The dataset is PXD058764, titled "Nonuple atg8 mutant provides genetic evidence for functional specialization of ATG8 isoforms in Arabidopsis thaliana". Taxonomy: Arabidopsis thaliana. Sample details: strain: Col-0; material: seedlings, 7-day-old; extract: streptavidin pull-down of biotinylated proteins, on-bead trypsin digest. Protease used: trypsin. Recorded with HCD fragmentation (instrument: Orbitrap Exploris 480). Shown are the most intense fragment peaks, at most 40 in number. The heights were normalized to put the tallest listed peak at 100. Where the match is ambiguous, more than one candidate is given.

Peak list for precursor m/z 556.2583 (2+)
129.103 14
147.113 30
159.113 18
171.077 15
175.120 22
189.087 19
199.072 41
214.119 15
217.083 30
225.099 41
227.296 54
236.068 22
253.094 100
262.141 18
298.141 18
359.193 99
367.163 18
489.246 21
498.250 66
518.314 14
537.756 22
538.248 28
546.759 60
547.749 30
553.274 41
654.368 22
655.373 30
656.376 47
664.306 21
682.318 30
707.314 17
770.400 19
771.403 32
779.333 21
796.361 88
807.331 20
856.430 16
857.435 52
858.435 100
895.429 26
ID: ESVNEGHPDK
Reliability: fairly high
Modifications: none
Formula: C45H70N14O19
Mass error: +7.1 ppm
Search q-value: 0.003
Measured neutral mass: 1110.502 Da
Labelled peaks:
129.103,y1-H2O
147.113,y1
189.087,a2
199.072,b2-H2O
217.083,b2
262.141,y2
298.141,b3-H2O
359.193,y3
547.749,parent-NH3++
553.274,y5
664.306,y6-H2O
682.318,y6
779.333,y7-NH3
796.361,y7
895.429,y8